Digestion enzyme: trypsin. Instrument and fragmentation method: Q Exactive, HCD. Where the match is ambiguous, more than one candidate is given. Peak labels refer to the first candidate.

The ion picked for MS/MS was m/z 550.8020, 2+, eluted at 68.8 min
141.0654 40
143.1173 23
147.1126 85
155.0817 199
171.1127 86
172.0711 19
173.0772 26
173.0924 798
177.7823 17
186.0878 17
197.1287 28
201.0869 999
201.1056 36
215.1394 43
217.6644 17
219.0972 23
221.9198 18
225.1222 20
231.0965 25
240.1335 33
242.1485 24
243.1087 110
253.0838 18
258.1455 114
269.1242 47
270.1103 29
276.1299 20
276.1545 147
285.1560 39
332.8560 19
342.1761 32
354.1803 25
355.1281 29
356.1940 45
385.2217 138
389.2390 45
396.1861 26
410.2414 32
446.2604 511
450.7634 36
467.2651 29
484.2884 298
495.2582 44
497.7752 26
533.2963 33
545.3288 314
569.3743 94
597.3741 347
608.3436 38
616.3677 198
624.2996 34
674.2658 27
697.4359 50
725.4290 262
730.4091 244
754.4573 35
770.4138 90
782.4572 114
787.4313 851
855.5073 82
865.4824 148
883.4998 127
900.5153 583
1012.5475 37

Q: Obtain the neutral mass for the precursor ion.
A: 1099.589 Da, found by subtracting 1.00728 from the m/z and multiplying the difference by 2.

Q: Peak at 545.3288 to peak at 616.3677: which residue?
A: The observed gap, 71.0389, agrees with the residue mass of alanine (A), 71.0371.

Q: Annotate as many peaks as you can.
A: 143.1173 int(LG-CO), 147.1126 y1+, 171.1127 int(LG), 172.0711 int(GN), 173.0924 a2+, 186.0878 int(NA), 201.0869 b2+, 243.1087 int(GNA), 258.1455 y2-H2O+, 276.1545 y2+, 285.1560 int(LGN), 342.1761 int(GNAV), 356.1940 int(LGNA), 389.2390 y3+, 446.2604 y4+, 450.7634 y9++, 545.3288 y5+, 616.3677 y6+, 730.4091 y7+, 787.4313 y8+, 900.5153 y9+

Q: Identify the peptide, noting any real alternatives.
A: AELGNAVGLEK
Estimated probability: 99%

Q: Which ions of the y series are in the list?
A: y1, y2, y3, y4, y5, y6, y7, y8 and y9.

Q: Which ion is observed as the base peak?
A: The peak at m/z 201.0869 belongs to b2+, i.e. the first 2 residues (AE), charge 1+.

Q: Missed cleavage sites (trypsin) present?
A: No site was missed.